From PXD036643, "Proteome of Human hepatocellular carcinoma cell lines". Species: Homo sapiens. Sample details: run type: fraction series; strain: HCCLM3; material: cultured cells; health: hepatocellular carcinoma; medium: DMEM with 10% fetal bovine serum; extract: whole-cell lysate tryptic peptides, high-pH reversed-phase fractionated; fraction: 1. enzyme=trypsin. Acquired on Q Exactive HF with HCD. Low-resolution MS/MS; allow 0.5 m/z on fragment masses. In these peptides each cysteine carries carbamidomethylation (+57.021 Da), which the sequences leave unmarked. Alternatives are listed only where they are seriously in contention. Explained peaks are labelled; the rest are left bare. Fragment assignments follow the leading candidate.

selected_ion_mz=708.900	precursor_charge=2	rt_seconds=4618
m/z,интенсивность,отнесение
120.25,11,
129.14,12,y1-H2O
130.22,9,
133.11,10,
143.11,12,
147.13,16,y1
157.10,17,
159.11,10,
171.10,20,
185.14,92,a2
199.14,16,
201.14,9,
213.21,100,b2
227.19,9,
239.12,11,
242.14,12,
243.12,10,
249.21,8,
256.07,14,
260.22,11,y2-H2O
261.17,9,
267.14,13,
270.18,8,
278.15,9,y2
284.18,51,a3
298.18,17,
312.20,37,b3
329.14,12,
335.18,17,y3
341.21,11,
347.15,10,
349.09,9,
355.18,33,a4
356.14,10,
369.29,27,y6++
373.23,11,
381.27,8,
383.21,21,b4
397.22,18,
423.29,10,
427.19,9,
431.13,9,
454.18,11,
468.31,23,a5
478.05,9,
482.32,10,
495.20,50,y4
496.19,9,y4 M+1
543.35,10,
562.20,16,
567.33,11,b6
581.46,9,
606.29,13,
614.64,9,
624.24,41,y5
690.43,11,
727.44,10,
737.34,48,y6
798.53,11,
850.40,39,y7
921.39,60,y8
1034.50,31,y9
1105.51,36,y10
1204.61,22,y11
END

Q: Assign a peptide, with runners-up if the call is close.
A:
#1 VLVALALIECGMK, probability 99%